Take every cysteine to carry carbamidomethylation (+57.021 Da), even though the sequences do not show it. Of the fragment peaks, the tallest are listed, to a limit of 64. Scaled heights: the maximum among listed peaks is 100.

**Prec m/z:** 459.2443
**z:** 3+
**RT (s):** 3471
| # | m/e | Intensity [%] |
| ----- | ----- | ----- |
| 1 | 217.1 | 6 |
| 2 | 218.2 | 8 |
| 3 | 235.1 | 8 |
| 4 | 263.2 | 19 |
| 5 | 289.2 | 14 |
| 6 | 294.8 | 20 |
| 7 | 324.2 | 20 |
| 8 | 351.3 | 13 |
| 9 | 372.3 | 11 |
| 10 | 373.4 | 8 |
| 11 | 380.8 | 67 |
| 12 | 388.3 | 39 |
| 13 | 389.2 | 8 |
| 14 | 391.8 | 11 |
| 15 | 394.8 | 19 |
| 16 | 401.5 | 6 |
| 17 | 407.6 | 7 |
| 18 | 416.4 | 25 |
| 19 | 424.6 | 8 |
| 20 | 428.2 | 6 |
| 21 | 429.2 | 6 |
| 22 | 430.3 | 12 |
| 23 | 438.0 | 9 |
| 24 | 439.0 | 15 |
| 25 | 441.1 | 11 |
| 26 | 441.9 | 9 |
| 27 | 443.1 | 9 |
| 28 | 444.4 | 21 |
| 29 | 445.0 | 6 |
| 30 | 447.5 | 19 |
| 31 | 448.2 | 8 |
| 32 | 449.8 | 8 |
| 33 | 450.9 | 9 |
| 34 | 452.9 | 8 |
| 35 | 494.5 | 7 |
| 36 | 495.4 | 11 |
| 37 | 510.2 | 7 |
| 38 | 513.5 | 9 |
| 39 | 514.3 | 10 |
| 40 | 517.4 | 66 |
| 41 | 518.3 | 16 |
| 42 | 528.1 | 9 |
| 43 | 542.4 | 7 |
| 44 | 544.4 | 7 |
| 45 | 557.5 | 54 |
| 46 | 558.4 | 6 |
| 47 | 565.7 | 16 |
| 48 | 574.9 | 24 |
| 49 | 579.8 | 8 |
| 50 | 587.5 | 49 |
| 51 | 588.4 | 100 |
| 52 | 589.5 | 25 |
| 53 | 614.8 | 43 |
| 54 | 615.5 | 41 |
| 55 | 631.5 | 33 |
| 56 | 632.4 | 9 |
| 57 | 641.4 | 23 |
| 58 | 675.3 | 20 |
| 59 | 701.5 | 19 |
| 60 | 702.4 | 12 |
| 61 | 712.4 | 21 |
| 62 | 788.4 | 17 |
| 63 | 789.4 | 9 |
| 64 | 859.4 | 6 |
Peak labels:
218.2,y2
235.1,a2
263.2,b2
289.2,y3
294.8,y6^2
351.3,y7^2
388.3,y4
389.2,y4 iso1
394.8,b7^2
430.3,b8^2
510.2,b5-H2O
517.4,y5
518.3,y5 iso1
544.4,b10^2
557.5,y11^2
579.8,b11^2
588.4,y6
589.5,y6 iso1
614.8,y12^2
615.5,b12^2
675.3,b6
701.5,y7
788.4,b7
789.4,b7 iso1
859.4,b8
Matches:
1. FDGHAFLAEVAAK: firm, 99%
Modifications: none; Molecular formula: C64H94N16O18; Monoisotopic mass: 1374.6932 Da; Share of listed intensity explained: 52%; Stretches of unproven order: G3-F6

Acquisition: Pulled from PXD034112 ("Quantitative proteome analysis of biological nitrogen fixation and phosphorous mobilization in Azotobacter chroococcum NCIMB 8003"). Conditions of this sample: organism: Azotobacter chroococcum; strain: NCIMB 8003; material: cells. Enzyme used for proteolysis: trypsin. Which instrument and fragmentation? Orbitrap Fusion and CID. MS2 resolution: low (0.5 m/z tolerance).